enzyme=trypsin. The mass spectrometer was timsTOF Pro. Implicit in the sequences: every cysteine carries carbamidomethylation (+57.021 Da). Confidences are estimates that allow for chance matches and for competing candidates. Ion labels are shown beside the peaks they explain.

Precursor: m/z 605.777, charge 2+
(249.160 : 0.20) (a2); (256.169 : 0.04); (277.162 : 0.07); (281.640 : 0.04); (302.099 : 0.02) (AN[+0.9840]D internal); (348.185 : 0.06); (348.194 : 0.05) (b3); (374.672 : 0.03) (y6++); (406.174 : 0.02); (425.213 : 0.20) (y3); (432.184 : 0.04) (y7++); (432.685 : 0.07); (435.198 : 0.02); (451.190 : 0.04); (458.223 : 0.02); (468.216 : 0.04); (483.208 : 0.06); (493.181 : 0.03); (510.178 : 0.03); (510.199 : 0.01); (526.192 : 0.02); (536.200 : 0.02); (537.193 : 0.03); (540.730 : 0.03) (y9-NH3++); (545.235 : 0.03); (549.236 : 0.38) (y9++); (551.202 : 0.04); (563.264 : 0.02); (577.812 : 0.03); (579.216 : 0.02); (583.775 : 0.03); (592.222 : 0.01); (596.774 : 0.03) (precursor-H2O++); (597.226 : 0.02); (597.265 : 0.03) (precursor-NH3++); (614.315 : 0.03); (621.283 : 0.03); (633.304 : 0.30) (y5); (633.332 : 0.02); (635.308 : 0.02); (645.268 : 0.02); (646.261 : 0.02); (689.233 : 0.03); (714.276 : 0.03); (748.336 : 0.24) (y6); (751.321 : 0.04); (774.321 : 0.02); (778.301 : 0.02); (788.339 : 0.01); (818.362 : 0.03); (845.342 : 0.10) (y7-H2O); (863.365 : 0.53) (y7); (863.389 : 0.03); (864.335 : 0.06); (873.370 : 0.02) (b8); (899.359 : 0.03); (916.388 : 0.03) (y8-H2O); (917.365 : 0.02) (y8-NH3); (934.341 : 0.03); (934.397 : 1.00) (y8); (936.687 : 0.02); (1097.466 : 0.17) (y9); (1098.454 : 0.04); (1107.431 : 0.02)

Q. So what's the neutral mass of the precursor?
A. 1209.539 Da = 2 × (m/z − 1.00728).

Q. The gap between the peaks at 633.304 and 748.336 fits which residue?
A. Measured gap 115.032 versus residue mass 115.027: a match to aspartate (D).

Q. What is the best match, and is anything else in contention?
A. IYAN[+0.9840]DAHSYR, 99%

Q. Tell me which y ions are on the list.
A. y3, y5, y6, y7, y8 and y9.

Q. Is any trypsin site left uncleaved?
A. None present.

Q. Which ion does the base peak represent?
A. The signal at m/z 934.397 is annotated y8: the last 8 residues (ANDAHSYR), charge 1+.

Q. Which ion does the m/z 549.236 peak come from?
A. The ion at m/z 549.236 is y9++, corresponding to the last 9 residues (YANDAHSYR), charge 2+.